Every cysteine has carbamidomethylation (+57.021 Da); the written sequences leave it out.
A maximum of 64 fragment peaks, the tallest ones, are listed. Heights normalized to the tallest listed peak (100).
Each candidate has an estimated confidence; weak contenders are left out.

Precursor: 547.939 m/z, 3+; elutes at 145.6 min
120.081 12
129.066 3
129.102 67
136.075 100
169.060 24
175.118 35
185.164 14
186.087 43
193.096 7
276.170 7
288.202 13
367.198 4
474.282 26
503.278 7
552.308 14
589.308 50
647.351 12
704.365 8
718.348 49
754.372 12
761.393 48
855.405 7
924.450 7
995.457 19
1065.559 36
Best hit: VREYVGGYEDWIR (99%)
Modified residues: none; Elemental formula: C75H108N20O22; Monoisotopic mass: 1640.7947 Da; Backbone bonds with an ion: 8 of 12; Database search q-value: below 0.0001; Taxon: Pseudomonas putida; Order not fixed by the main ion series: V1-V5
Assignments: b2-NH3²⁺ (120.081), Y immonium (136.075), y1 (175.118), y2 (288.202), y3 (474.282), y4 (589.308), b5 (647.351), b6 (704.365), y5 (718.348), b7 (761.393), b8 (924.450), y8 (995.457)

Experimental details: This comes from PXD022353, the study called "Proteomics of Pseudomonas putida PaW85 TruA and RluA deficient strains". The origin of the sample is Pseudomonas putida KT2440. Sample details: strain: PaW85 (KT2440 isogenic); material: whole cells; genotype: rluA deletion; medium: M9 glucose + casamino acids; time: mid-log phase. Cleaved with trypsin. The instrument was LTQ Orbitrap XL.